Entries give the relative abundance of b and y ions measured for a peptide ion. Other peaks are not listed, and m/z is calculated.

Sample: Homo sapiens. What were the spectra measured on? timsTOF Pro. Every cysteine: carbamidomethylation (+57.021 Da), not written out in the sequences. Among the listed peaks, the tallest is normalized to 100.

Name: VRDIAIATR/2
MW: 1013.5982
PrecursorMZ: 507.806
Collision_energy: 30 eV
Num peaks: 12
276.167 12 y2
347.204 26 y3
371.204 63 b3
460.288 68 y4
484.288 22 b4
531.325 98 y5
555.325 62 b5
644.409 61 y6
668.409 79 b6
739.446 69 b7
759.436 100 y7
840.494 18 b8

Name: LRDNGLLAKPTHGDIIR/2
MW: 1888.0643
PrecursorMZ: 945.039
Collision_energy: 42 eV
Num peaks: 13
288.203 69 y2
385.219 52 b3
401.287 100 y3
499.262 28 b4
516.314 29 y4
669.368 53 b6
782.452 32 b7
853.489 31 b8
908.495 56 y8
981.584 72 b9
1036.590 54 y9
1107.627 34 y10
1488.792 26 b14

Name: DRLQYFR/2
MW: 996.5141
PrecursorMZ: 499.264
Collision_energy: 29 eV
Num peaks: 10
272.135 70 b2
322.187 62 y2
385.219 53 b3
485.251 74 y3
513.278 57 b4
613.309 100 y4
676.341 43 b5
726.393 48 y5
823.410 31 b6
882.494 96 y6

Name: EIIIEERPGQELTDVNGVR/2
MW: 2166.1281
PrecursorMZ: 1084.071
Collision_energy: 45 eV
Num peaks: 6
331.209 52 y3
356.218 85 b3
544.320 100 y5
598.345 20 b5
1284.654 41 y12
1294.664 15 b11

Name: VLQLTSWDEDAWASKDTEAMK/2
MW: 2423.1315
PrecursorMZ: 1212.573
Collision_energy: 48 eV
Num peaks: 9
278.153 23 y2
341.218 100 b3
555.350 73 b5
579.281 42 y5
694.308 46 y6
822.403 40 y7
980.472 54 y9
1187.558 83 b10
1481.658 65 y13